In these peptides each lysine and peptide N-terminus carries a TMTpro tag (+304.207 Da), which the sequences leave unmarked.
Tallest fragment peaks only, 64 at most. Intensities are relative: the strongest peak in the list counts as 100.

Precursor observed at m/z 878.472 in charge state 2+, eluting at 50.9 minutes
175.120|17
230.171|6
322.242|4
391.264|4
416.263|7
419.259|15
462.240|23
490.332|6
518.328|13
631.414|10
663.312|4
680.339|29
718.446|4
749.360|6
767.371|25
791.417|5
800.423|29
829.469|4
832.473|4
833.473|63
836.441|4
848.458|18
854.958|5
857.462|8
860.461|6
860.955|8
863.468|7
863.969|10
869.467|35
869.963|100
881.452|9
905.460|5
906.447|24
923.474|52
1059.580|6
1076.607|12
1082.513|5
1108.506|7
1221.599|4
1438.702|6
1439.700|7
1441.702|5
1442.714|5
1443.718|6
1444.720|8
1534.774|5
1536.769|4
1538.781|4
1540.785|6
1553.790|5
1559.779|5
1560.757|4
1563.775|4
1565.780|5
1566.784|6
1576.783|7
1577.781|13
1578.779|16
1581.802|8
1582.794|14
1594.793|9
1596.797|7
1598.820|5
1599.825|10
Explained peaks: 175.120 [y1]; 680.339 [y6]; 836.441 [y7]; 923.474 [y8]; 462.240 [y8 2+]; 419.259 [b1]; 518.328 [b2]; 631.414 [b3]; 718.446 [b4]; 833.473 [b5]; 1076.607 [b7]; 791.417 [b12 2+]; 663.312 [y6-NH3]; 905.460 [y8-H2O]; 906.447 [y8-NH3]; 1108.506 [y10-NH3]; 1221.599 [y11-NH3]; 1059.580 [b7-NH3]; 391.264 [a1]; 490.332 [a2]; 869.467 [prec-H2O 2+]; 869.963 [prec-NH3 2+]
Interpretation: NVLSDSRPASYSR, probability 99%
PTMs: only the fixed ones
Formula: C68[13C]7H123N21[15N]2O25
Calculated mass: 1754.9236 Da
Matched intensity: 57%
From protein: Coronin-1B (Coro1b, Q9WUM3)
Protein positions: 410-422
Species: Mus musculus
Observed mass: 1754.929 Da

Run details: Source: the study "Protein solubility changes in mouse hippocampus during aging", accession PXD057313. The sample comes from Mus musculus. Recorded for this sample: run type: fraction series; material: hippocampus; fraction: 40. Enzyme: trypsin. Run on Orbitrap Exploris 480, fragmented with HCD.